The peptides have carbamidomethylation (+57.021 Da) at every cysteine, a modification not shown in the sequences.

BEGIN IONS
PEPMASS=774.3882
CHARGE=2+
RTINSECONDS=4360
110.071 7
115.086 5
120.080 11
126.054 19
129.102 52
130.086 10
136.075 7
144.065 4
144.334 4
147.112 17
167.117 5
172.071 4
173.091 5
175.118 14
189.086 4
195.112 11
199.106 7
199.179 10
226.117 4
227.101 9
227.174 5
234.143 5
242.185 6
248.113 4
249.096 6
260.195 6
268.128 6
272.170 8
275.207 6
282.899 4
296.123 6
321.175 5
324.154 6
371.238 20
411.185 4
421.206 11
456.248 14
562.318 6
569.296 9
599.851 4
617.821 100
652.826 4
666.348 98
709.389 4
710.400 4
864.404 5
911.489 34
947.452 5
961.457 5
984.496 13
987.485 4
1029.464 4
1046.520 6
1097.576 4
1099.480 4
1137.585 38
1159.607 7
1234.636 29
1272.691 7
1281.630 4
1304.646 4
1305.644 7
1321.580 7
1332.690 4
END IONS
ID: DTPPPEPQLSDVPR [high, 99%]
Calculated monoisotopic mass: 1546.7627 Da; Error: -0.6 ppm; Share of listed intensity explained: 58%; Neutral mass: 1546.762 Da; Residues the ladder does not order: D1-T2, P5-E6, P7-D11
Assigned peaks: PP-CO internal at 167.117 | y(1) at 175.118 | a(2) at 189.086 | PP internal at 195.112 | TP internal at 199.106 | PQ internal at 226.117 | PE internal at 227.101 | y(2) at 272.170 | b(3)-H2O at 296.123 | PPE internal at 324.154 | y(3) at 371.238 | b(4) at 411.185 | PPPE internal at 421.206 | y(8)^2 at 456.248 | y(10)^2 at 569.296 | y(11)^2 at 617.821 | y(12)^2 at 666.348 | y(8) at 911.489 | y(10) at 1137.585 | y(11) at 1234.636

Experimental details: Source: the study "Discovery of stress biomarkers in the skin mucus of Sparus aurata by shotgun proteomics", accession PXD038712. Sample species: Sparus aurata. Protease: trypsin. Instrument | Q Exactive.